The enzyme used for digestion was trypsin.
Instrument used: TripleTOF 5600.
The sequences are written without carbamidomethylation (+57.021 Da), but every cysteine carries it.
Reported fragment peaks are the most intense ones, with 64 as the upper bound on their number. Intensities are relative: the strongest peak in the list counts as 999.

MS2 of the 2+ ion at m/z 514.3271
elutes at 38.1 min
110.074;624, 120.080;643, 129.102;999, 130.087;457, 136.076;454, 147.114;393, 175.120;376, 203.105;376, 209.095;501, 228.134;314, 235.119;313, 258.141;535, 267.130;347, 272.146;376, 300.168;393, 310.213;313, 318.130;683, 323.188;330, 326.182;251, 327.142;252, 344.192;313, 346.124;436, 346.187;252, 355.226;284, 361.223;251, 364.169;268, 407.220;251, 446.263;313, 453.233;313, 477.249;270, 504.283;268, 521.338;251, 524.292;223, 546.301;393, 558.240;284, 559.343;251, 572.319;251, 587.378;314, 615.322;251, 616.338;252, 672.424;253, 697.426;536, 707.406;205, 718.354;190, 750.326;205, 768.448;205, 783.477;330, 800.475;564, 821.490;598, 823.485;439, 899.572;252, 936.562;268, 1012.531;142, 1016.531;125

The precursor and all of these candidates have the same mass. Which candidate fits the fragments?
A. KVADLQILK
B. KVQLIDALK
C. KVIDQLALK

Option B. Compare the matched b and y ions: 4 for A, 8 for B and 5 for C.

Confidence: 99%
Peaks accounted for: y1-18 = 129.102, y1-17 = 130.087, y1 = 147.114, y4 = 446.263, y5 = 559.343, y6 = 672.424, b6 = 697.426, b7 = 768.448, y7 = 800.475, y8 = 899.572